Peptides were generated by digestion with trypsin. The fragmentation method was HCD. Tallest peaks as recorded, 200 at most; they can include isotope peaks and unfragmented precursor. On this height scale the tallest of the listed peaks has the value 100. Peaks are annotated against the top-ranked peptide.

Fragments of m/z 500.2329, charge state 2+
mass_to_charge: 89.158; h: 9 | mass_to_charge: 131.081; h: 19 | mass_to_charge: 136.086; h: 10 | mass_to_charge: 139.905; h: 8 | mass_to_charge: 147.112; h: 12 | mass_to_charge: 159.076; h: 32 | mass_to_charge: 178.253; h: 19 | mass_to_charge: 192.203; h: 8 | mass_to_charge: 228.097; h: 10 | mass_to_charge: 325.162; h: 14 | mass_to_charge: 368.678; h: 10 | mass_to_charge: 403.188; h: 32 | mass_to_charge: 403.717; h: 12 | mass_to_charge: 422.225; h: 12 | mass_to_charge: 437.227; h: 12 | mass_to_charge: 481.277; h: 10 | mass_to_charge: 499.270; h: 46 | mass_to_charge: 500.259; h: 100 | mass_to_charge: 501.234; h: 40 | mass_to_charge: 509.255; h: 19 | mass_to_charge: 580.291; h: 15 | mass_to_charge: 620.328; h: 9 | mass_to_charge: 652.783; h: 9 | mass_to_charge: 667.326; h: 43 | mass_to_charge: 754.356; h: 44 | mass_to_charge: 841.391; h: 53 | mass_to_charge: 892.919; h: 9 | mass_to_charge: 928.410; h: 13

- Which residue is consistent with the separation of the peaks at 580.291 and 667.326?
  The gap is 87.035, which matches serine (S), residue mass 87.032.

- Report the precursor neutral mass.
  Multiplying (m/z − 1.00728) by 2 gives a neutral mass of 998.451 Da.

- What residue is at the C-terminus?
  K, that is, lysine.

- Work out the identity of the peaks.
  {"131.081": "a2", "147.112": "y1", "159.076": "b2", "228.097": "b3-H2O", "325.162": "y7-H2O 2+", "368.678": "y8-H2O 2+", "422.225": "y4", "509.255": "y5", "580.291": "y6", "667.326": "y7", "754.356": "y8", "841.391": "y9", "928.410": "y10"}

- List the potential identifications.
  ASSSSASSSTK
Estimated confidence: 0.99